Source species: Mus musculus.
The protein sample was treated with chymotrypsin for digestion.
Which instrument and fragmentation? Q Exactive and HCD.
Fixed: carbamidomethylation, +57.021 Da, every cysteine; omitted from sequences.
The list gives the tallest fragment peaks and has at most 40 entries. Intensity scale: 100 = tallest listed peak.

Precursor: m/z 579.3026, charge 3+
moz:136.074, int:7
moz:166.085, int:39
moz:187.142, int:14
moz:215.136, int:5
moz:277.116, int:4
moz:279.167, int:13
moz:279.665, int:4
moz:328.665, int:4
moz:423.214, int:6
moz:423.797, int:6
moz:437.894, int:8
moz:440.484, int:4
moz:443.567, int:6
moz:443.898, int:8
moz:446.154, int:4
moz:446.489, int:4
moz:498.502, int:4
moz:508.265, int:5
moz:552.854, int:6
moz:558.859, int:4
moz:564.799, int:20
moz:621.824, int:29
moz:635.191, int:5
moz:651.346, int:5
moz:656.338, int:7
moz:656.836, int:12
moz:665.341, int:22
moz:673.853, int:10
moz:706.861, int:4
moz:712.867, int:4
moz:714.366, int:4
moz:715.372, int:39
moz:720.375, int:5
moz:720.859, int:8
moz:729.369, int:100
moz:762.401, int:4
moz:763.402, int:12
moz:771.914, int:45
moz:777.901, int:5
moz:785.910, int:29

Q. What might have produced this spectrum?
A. RQTSSERLGLNSQLF
Confidence: 99%

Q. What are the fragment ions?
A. 729.369 is b13^2+; 166.085 is y1; 621.824 is b11^2+; 785.910 is b14^2+; 665.341 is b12^2+; 564.799 is b10^2+; 279.167 is y2; 720.859 is b13-NH3^2+; 656.338 is b12-H2O^2+; 423.214 is b7^2+; 508.265 is b9^2+

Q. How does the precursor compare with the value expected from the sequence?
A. That is an error of -8.8 ppm, since the calculated m/z is 579.3077.